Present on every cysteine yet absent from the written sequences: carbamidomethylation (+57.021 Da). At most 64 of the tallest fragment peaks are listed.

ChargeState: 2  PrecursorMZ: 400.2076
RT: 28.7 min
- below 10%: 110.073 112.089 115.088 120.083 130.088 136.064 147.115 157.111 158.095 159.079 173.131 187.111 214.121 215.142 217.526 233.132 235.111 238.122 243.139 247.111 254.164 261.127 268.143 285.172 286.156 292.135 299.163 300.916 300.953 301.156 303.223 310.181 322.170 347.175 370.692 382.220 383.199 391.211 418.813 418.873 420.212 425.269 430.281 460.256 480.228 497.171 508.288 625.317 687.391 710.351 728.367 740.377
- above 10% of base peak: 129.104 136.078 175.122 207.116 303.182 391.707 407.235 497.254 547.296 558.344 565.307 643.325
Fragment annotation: y1-H2O+ (129.104); y1-NH3+ (130.088); immonium Y (136.078); y1+ (147.115); a2+ (207.116); b2+ (235.111); b3+ (292.135); y2+ (310.181); y3+ (407.235); y4+ (508.288); y5-H2O+ (547.296); y5+ (565.307); y6-H2O+ (710.351); y6+ (728.367)
Leading candidate: AYGTPYK
Posterior probability: 0.99
Also possible: none
Calculated mass: 798.3912 Da; Mass error: +11.8 ppm; Bonds covered: 6 of 6; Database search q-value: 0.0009; Protein's organism: Brochothrix thermosphacta

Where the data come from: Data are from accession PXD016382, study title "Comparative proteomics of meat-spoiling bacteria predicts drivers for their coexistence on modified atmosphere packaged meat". Sample conditions: material: bacterial cells; medium: meat simulation medium; time: exponential growth phase. The proteins had been digested by trypsin. Fragmentation: HCD; instrument: Q Exactive HF-X.